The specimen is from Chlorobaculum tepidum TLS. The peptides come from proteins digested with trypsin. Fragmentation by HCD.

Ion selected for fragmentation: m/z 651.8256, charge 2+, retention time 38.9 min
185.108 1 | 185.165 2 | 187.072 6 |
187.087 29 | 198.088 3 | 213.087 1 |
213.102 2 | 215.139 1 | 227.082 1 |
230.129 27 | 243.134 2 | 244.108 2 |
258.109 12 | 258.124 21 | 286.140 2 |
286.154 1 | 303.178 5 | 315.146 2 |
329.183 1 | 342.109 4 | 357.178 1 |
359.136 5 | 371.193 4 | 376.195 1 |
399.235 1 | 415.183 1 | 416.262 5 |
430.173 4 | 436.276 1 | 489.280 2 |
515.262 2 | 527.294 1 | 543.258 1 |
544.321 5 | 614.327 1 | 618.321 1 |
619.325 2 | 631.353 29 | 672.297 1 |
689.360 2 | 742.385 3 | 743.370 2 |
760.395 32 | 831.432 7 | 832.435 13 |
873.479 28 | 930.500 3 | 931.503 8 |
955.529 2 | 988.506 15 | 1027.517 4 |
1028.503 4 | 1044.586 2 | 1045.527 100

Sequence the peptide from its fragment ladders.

Given a precursor m/z of 651.8256 and a charge of 2+, the neutral mass equals 1301.637 Da.

y series read C-terminus first; origin at water plus a proton (19.018):
y2 303.178: +284.160 = a gap consistent with Q + R
y3 416.262: +113.084 = L/I
y4 544.321: +128.059 = Q
y5 631.353: +87.032 = S
y6 760.395: +129.042 = E
y7 873.479: +113.084 = L/I
y8 988.506: +115.027 = D
y9 1045.527: +57.021 = G
Delta (MH+ - last y): 257.12 = a gap consistent with A + W, or E + Q

b-ion ladder, read starting at the N-terminus, from a single proton (1.007):
b2 258.124: +257.117 = a gap consistent with A + W, or E + Q
b3 315.146: +57.022 = G
b4 430.173: +115.027 = D
b5 543.258: +113.085 = L/I
b6 672.297: +129.039 = E

These steps get as far as <gap 257.117>GDLESQL<gap 284.160>, leaving the gaps open. Read L as L or I.

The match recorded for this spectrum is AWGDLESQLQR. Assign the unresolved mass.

257.117: AW, 257.116 by calculation
284.160: QR, 284.160 by calculation
Whole peptide: calculated 1301.636 Da, measured 1301.637.

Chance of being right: 99%
Fragment matches: [(215.139, "internal LE-CO"), (230.129, "a2"), (243.134, "internal LE"), (244.108, "internal WG"), (258.124, "b2"), (286.140, "internal GDL"), (286.154, "y2-NH3"), (303.178, "y2"), (315.146, "b3"), (329.183, "internal SQL"), (359.136, "internal WGD"), (399.235, "y3-NH3"), (415.183, "internal GDLE"), (416.262, "y3"), (430.173, "b4"), (515.262, "a5"), (527.294, "y4-NH3"), (543.258, "b5"), (544.321, "y4"), (614.327, "y5-NH3"), (631.353, "y5"), (672.297, "b6"), (742.385, "y6-H2O"), (743.370, "y6-NH3"), (760.395, "y6"), (873.479, "y7"), (988.506, "y8"), (1027.517, "y9-H2O"), (1028.503, "y9-NH3"), (1045.527, "y9")]
Likely co-fragmented peptide: DAALVAAAELSNR [z=2] - b2 187.072, b3 258.109, b4 371.193, y3 376.195, y4 489.280, y5 618.321, y6 689.360, y8 831.432, y9 930.500